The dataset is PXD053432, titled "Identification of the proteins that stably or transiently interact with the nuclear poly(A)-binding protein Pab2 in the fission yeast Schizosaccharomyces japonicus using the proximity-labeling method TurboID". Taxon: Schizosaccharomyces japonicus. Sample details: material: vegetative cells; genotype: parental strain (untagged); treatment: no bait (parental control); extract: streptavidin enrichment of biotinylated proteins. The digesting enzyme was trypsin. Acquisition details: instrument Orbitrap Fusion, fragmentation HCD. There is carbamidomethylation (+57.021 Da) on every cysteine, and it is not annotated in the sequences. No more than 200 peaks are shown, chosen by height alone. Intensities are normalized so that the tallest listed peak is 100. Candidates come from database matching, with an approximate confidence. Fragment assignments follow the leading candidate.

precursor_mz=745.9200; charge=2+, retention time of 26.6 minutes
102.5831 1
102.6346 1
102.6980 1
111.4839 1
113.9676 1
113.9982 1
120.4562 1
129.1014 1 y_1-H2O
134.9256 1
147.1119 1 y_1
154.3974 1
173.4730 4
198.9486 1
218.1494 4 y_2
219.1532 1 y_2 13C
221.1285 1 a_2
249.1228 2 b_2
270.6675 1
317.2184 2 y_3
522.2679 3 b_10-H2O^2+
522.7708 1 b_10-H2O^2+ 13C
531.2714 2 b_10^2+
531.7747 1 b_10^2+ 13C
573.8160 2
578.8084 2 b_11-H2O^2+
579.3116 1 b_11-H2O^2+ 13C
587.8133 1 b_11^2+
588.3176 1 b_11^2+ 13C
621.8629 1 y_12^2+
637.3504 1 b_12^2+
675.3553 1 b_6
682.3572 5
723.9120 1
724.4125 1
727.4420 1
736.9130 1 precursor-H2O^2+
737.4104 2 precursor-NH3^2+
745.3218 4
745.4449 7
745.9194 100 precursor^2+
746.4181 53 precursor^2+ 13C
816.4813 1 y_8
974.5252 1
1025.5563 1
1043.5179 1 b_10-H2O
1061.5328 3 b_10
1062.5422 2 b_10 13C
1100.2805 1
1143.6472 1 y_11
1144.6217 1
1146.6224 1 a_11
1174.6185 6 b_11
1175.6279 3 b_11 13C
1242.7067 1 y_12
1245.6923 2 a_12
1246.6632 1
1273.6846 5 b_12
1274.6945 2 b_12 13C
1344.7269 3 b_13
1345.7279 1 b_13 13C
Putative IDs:
  TFVGNRPTTSIVAK (0.99)
Calculated monoisotopic mass: 1489.8253 Da | Error: +0.1 ppm | Explained intensity: 87% | Bonds covered: 7 of 13 | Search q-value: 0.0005 | Protein match: Glucose-6-phosphate isomerase (pgi1, B6JWR1) | Location: 464-477 | Taxon: Schizosaccharomyces japonicus | Residues whose order the peaks leave open: T1-F2, G4-R6, P7-S10